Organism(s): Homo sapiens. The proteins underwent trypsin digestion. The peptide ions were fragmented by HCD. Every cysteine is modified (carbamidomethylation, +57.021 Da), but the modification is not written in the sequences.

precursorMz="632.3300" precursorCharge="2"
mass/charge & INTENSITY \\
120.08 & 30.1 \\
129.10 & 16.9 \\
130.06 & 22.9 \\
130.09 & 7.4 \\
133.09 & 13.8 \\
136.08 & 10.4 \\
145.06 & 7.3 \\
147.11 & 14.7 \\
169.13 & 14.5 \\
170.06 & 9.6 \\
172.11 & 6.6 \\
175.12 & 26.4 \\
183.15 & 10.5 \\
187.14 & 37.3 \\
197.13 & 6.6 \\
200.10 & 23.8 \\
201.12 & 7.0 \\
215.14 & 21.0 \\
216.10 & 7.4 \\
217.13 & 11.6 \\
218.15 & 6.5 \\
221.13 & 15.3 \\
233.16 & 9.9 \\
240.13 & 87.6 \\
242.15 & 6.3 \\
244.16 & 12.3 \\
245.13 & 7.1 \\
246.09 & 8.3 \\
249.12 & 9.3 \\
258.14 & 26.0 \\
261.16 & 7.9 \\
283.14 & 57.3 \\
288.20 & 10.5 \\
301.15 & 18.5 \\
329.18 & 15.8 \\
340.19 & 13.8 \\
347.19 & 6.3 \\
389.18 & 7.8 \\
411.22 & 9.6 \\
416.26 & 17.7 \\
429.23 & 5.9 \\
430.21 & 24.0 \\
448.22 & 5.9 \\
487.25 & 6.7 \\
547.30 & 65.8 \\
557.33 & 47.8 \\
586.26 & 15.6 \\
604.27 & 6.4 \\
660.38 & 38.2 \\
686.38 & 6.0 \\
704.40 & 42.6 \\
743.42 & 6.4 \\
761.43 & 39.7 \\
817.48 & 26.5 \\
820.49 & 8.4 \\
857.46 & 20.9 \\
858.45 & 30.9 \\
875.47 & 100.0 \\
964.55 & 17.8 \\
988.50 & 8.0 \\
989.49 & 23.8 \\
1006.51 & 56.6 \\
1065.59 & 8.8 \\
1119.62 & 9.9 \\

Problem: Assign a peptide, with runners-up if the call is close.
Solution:
* (carb)-TLMNTIMQLR (prob. 99%)

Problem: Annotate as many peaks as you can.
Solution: b1 (145.06), y1 (175.12), internal-TI-CO (187.14), internal-TI-H2O (197.13), internal-TI (215.14), internal-NT (216.10), internal-LM-CO (217.13), b2-H2O (240.13), internal-QL (242.15), internal-LM (245.13), internal-MN (246.09), b2 (258.14), y2 (288.20), internal-NTI (329.18), b3 (389.18), y3 (416.26), y7-H2O²⁺ (429.23), y4 (547.30), b5-H2O (586.26), b5 (604.27), y5 (660.38), y6-H2O (743.42), y6 (761.43), y7-H2O (857.46), y7-NH3 (858.45), y7 (875.47), y8-H2O (988.50), y8-NH3 (989.49), y8 (1006.51)

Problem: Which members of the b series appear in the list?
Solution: b1, b2, b3 and b5.

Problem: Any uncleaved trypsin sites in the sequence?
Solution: No missed sites.